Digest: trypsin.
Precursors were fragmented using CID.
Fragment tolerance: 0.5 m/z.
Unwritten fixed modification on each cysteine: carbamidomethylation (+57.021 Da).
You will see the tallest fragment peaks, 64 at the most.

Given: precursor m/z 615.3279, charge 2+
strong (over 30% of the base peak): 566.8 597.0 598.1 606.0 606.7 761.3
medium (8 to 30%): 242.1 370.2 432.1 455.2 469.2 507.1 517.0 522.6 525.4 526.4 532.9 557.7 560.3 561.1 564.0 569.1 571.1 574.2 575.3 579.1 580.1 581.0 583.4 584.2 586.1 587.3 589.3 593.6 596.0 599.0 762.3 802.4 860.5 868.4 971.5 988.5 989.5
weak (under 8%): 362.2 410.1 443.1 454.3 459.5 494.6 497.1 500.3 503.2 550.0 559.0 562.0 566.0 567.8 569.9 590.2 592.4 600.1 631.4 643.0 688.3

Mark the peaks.
y3 (362.2), y5 (589.3), y7 (761.3), y8 (860.5), y9 (988.5), b2 (242.1), b3 (370.2), b4 (469.2), b5 (526.4), b8 (868.4), y9-NH3 (971.5), prec-H2O++ (606.0), y5 iso1 (590.2), y7 iso1 (762.3), y9 iso1 (989.5)

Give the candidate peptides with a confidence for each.
LQQVGDNLSQK
How sure: firm, 99%
Lower-ranked matches: -

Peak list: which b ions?
b2, b3, b4, b5 and b8.

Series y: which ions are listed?
y3, y5, y7, y8 and y9.